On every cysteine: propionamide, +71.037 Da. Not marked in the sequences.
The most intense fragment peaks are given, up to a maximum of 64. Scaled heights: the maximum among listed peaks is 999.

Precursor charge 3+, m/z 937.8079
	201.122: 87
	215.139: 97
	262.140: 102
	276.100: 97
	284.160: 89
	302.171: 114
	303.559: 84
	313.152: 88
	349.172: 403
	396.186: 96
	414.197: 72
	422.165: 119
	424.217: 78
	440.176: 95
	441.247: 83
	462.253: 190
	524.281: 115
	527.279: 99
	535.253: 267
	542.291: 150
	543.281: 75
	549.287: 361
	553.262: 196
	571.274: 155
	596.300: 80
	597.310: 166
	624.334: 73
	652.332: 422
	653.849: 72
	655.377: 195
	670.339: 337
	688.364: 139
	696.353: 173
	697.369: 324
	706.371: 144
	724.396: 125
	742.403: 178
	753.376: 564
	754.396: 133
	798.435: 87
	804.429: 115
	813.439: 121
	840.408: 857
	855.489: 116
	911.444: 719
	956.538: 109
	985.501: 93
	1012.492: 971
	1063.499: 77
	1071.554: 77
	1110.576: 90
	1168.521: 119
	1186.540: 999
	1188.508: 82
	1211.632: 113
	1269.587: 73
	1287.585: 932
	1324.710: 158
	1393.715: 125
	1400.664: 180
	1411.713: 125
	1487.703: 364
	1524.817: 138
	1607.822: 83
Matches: {"ESGPSLVKPSQTLSLTCTASGFSLSDK": 0.99}
Chemical formula: C120H199N31O44S
Calculated mass: 2810.4008 Da
Bonds covered: 18 of 26
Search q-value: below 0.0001
Matched peaks:
| m/z | ion |
|---|---|
| 201.12 | int(SL) |
| 215.14 | int(TL) |
| 262.14 | y(2) |
| 276.10 | int(TC) |
| 284.16 | int(TLS-H2O) |
| 302.17 | int(TLS) |
| 313.15 | int(PSQ) |
| 349.17 | y(3) |
| 414.20 | int(PSQT) |
| 440.18 | b(5)-H2O |
| 441.25 | int(KPSQ) |
| 462.25 | y(4) |
| 527.28 | int(PSQTL) |
| 549.29 | y(5) |
| 553.26 | b(6)-H2O |
| 571.27 | b(6) |
| 597.31 | b(12)-H2O 2+ |
| 652.33 | b(7)-H2O |
| 653.85 | b(13)-H2O 2+ |
| 670.34 | b(7) |
| 696.35 | y(6) |
| 697.37 | b(14)-H2O 2+ |
| 706.37 | b(14) 2+ |
| 753.38 | y(7) |
| 754.40 | b(15)-NH3 2+ |
| 798.44 | b(8) |
| 804.43 | b(16)-H2O 2+ |
| 813.44 | b(16) 2+ |
| 840.41 | y(8) |
| 911.44 | y(9) |
| 1012.49 | y(10) |
| 1110.58 | b(11) |
| 1168.52 | y(11)-H2O |
| 1186.54 | y(11) |
| 1211.63 | b(12) |
| 1269.59 | y(12)-H2O |
| 1287.59 | y(12) |
| 1324.71 | b(13) |
| 1393.72 | b(14)-H2O |
| 1400.66 | y(13) |
| 1487.70 | y(14) |
| 1524.82 | b(15) |

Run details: Sample organism: Bos taurus. Digest: trypsin. MS/MS acquired on Q Exactive HF.